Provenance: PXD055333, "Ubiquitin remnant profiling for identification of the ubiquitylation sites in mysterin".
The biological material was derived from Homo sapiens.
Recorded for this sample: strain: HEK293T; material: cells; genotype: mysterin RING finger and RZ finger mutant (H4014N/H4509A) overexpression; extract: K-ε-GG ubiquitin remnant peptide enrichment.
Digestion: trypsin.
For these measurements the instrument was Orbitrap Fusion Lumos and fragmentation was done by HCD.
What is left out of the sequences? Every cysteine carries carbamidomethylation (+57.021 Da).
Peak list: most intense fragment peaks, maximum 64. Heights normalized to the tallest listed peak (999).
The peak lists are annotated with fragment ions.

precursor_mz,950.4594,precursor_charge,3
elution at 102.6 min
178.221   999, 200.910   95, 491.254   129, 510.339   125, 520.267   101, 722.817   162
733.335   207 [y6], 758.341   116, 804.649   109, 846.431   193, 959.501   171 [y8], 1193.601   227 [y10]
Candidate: APSNTFHPQDFSDVISFILYGNSHR, probability 0.60
Measured neutral mass: 2848.356 Da